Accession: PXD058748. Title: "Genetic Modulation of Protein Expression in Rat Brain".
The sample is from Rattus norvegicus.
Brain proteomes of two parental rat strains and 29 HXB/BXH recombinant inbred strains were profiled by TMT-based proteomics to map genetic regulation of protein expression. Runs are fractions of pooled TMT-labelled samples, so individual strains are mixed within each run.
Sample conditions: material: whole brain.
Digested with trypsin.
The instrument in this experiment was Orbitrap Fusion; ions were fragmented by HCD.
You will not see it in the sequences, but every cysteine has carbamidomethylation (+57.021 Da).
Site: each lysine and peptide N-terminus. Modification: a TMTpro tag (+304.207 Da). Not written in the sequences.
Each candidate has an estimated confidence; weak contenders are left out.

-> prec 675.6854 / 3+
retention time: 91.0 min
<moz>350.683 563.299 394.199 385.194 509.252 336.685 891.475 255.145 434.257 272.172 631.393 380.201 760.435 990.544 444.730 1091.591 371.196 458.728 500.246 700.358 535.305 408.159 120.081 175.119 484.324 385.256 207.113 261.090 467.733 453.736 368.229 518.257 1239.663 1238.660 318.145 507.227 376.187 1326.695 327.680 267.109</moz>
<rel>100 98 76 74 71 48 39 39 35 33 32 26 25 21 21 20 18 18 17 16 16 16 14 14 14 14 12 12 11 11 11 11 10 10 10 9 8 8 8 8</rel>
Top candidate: EEHSFTVMEFVLPR
Assignment confidence: 0.99
Competing matches: none
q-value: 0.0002
Neutral mass: 2024.034 Da
Stretches of unproven order: none
Peaks accounted for: 175.119 y1, 272.172 y2, 385.256 y3, 484.324 y4, 631.393 y5, 760.435 y6, 891.475 y7, 990.544 y8, 1091.591 y9, 1238.660 y10, 434.257 b1, 563.299 b2, 700.358 b3, 350.683 b3^2, 394.199 b4^2, 467.733 b5^2, 518.257 b6^2, 255.145 y2-17, 368.229 y3-17, 385.194 b4-18^2, 458.728 b5-18^2, 509.252 b6-18^2, 535.305 a2, 261.090 int ME, 267.109 int EH, 376.187 int EFV, 408.159 int MEF, 507.227 int VMEF, 120.081 immonium F, 1239.663 y10 M+1